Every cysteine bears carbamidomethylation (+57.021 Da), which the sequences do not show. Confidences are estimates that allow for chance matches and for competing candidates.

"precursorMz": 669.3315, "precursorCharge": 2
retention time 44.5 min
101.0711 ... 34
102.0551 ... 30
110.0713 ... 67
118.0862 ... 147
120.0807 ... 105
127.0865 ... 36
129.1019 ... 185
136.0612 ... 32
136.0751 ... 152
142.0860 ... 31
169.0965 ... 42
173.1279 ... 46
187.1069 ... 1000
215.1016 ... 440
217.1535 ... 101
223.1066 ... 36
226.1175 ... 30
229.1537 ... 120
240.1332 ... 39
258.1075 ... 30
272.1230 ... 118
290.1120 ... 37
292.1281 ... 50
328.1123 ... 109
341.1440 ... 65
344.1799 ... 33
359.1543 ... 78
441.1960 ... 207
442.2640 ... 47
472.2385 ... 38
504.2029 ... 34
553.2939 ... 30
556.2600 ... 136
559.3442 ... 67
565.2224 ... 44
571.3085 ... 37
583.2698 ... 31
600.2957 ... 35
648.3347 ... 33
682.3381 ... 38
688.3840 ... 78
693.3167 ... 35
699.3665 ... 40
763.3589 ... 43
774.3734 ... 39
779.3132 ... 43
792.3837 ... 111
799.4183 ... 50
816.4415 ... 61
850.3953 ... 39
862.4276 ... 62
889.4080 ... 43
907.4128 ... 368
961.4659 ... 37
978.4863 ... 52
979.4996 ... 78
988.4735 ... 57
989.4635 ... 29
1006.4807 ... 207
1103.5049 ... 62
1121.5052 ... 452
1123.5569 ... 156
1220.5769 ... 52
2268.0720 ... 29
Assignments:
  101.0711 immonium Q
  102.0551 immonium E
  118.0862 y1
  136.0751 immonium Y
  187.1069 a2
  215.1016 b2
  217.1535 y2
  258.1075 internal QE
  272.1230 b3
  292.1281 internal YQ
  341.1440 b4-H2O
  359.1543 b4
  442.2640 internal KVDV
  472.2385 internal EKVD
  504.2029 b5-H2O
  559.3442 y5
  688.3840 y6
  779.3132 b7
  799.4183 y7-NH3
  816.4415 y7
  889.4080 b8-H2O
  907.4128 b8
  978.4863 a9
  979.4996 y8
  988.4735 b9-H2O
  1006.4807 b9
  1103.5049 b10-H2O
  1121.5052 b10
  1123.5569 y10
  1220.5769 b11
Candidates, best first:
#1 DVGSYQEKVDVV (99%)
Modifications: none
Formula: C58H92N14O22
Share of listed intensity explained: 68%
Backbone bonds with an ion: 10 of 11
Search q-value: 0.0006
Observed mass: 1336.648 Da
Stretches of unproven order: D1-V2

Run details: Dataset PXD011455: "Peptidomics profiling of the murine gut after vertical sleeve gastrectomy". The sample material stems from Mus musculus. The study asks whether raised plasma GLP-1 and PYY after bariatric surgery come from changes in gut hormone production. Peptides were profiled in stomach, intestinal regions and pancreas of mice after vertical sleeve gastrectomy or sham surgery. Experimental condition: extract: 80% acetonitrile supernatant, HLB solid phase extraction, reduced and alkylated peptides. The peptides were measured without protease digestion. MS/MS acquired on Q Exactive.